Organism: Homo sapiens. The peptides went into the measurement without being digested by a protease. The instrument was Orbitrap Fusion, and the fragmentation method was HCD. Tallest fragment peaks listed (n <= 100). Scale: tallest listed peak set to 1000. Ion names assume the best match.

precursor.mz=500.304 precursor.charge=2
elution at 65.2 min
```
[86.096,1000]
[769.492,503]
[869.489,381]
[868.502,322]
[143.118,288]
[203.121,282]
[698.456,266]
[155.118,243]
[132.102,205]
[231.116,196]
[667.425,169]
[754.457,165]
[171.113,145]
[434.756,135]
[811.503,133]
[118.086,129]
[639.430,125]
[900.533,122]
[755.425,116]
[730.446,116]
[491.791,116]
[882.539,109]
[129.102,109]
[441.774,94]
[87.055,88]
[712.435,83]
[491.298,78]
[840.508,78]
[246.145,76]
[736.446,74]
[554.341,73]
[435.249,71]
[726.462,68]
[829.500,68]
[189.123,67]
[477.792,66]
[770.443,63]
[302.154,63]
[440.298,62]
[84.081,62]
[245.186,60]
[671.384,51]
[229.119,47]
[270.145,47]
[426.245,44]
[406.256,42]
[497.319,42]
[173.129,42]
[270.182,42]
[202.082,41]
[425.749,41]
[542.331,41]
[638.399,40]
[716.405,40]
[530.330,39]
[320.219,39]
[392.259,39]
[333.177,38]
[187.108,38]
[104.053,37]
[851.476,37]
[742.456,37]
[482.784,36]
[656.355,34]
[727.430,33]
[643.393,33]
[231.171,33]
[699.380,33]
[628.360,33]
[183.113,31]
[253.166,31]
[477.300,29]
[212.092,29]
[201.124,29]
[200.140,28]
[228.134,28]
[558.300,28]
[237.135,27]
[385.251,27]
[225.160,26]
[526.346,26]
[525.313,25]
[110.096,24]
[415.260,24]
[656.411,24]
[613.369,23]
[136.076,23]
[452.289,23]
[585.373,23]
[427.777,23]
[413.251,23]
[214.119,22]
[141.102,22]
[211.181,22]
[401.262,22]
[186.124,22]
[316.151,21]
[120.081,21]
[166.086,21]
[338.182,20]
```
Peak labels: {"L/I immonium": 86.096, "N immonium": 87.055, "y1": 132.102, "a2": 143.118, "b2": 171.113, "y2-18": 228.134, "y2-17": 229.119, "y2": 246.145, "y3-17": 316.151, "y3": 333.177, "b9-18(2+)": 425.749, "b9-17(2+)": 426.245, "b9(2+)": 434.756, "b4": 440.298, "p-18(2+)": 491.298, "p-17(2+)": 491.791, "b5": 497.319, "a6": 526.346, "b6": 554.341, "a7": 639.430, "b7": 667.425, "y7-17": 699.380, "y7": 716.405, "a8": 726.462, "b8-18": 736.446, "b8": 754.457, "a9": 840.508, "b9-17": 851.476, "b9": 868.502}
Candidate: GLIRGGLSNL
Match probability: 99%
Competing matches: n/a
Elemental formula: C43H78N14O13; Protein: Trafficking protein particle complex subunit 6B (TRAPPC6B, Q86SZ2); Residues: 124-133; Order not fixed by the main ion series: G1-L2
Further peaks fit a co-eluting peptide: VMAPRTVLL, charge 2, m/z 500.30; its peaks: b2 231.116, y2 245.186, b3 302.154, b6 656.355, y6 698.456, b7 755.425, y7 769.492, y8 900.533